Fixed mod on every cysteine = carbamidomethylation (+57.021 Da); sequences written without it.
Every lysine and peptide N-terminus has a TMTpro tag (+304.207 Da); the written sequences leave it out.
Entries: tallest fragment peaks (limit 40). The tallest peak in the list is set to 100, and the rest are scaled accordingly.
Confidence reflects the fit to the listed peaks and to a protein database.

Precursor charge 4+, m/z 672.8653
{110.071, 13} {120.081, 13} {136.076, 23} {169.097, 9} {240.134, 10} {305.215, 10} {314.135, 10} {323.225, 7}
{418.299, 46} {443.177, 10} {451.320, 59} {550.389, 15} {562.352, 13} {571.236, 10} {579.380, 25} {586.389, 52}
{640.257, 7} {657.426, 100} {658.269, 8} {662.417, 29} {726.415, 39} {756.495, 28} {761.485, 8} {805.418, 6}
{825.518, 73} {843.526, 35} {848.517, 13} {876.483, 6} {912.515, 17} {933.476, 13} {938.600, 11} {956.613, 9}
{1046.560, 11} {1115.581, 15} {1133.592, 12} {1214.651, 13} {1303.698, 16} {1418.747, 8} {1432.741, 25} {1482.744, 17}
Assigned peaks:
451.320  y1
579.380  y2
726.415  y3
912.515  y5
1482.744  y10
418.299  b1
586.389  b3
657.426  b4
756.495  b5
843.526  b6
956.613  b7
562.352  y2-NH3
662.417  y3-CH4SO
761.485  y4-CH4SO
848.517  y5-CH4SO
1418.747  y10-CH4SO
825.518  b6-H2O
938.600  b7-H2O
169.097  internal PA
240.134  internal PAA
314.135  internal PTD
443.177  internal PTDE
571.236  internal PTDEQ
658.269  internal PTDEQS
136.076  immonium Y
305.215  intact tag
Possible sequences:
#1 LPAAVSLYSPTDEQSVM(+15.99)QK - 99%
Chemical formula: C106[13C]14H196N24[15N]4O38S | Calculated mass: 2687.4337 Da | Error: -0.6 ppm | Intensity explained: 80% | Precursor neutral mass: 2687.432 Da | Residues the ladder does not order: P2-A3, Y8-S9, P10-Q14, S15-V16

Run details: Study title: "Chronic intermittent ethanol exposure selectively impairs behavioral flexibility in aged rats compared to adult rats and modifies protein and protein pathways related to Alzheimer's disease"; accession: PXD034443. The sample was taken from Rattus norvegicus. The protease here was trypsin. Recorded on Q Exactive HF.